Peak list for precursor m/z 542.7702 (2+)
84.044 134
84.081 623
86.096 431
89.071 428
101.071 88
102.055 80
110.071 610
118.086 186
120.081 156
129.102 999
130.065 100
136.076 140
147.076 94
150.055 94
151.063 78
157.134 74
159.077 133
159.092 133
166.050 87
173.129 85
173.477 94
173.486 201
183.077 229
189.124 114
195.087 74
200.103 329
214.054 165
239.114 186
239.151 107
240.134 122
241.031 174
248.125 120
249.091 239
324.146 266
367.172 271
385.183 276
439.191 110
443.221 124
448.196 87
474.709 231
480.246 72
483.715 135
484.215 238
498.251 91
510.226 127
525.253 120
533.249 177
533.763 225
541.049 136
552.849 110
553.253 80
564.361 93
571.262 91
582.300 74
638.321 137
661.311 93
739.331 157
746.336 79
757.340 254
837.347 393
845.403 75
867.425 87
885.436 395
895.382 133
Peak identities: 84.08 immonium K-NH3 | 110.07 immonium H | 885.44 y7+ | 200.10 b2+ | 385.18 y4+ | 367.17 y4-H2O+ | 757.34 y6+ | 183.08 b2-NH3+ | 533.76 parent-H2O++ | 739.33 y6-H2O+ | 638.32 int(KWWH) | 84.04 immonium Q-NH3 | 159.09 immonium W | 510.23 int(WWH) | 443.22 y7++ | 248.13 y3+ | 147.08 y2+ | 571.26 y5+ | 498.25 b8++ | 101.07 immonium Q | 867.43 y7-H2O+ | 553.25 y5-H2O+
Proposed peptide: AQKWWHTGA, 99%
PTMs: none; Precursor mass error: +0.8 ppm; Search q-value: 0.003; Protein match: Amino acid transporter heavy chain SLC3A2 (SLC3A2, P08195); Measured neutral mass: 1083.526 Da

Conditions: Sample source (organism): Homo sapiens. Sample details: run type: fraction series; strain: SK-N-MC expressing HLA-A*02:01; material: cells; health: Ewing sarcoma; treatment: interferon gamma; dose: 100 IU/mL; time: 24 h; extract: HLA class I peptides (bb7.2 immunoprecipitation); fraction: 7. No protease was added before measurement. Fragment spectra were generated by HCD and measured on Orbitrap Fusion.